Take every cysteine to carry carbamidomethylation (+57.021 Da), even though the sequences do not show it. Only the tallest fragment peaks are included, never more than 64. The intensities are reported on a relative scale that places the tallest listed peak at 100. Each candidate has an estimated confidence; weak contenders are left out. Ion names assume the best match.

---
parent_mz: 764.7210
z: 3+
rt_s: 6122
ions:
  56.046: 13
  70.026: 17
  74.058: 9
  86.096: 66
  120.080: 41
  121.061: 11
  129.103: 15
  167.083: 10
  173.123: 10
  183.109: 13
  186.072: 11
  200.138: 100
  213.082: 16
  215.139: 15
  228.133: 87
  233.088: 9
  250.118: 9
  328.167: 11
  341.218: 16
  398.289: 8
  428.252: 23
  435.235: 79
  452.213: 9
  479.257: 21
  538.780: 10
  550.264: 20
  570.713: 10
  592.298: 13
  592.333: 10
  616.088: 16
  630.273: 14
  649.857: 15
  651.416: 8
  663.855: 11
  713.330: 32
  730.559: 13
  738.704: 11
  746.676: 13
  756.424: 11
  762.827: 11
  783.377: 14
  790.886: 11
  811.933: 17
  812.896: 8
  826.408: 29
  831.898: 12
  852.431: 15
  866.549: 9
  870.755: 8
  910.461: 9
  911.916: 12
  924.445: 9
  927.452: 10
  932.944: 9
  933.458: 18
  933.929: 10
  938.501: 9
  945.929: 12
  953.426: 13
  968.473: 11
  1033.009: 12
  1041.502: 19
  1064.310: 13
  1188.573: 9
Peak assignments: y3 = 435.235; y4 = 550.264; y5 = 713.330; y6 = 826.408; y7 = 927.452; y8 = 1041.502; y9 = 1188.573; y15 2+ = 932.944; y17 2+ = 1033.009; b2 = 228.133; b3 = 341.218; b4 = 428.252; y13-H2O 2+ = 831.898; y15-NH3 2+ = 924.445; a2 = 200.138; int TL = 215.139; Imm-L/I = 86.096; Imm-F = 120.080
Peptide: NILSPSTPFFFNTLYDPYR (confidence 50%); NLLSPSTPFFFNTLYDPYR (confidence 50%)

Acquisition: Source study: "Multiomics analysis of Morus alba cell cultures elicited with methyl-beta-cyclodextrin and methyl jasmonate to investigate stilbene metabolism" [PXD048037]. Sample from Morus alba. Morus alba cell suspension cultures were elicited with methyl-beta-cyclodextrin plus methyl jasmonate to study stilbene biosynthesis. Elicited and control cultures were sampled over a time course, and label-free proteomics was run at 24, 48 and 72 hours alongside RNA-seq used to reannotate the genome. Experimental condition: material: suspension culture cells; extract: total protein, phenol extraction, tryptic digest; time: 72 h. Peptides were produced with trypsin as the protease. The instrument in this experiment was 6550 iFunnel Q-TOF LC/MS; ions were fragmented by CID.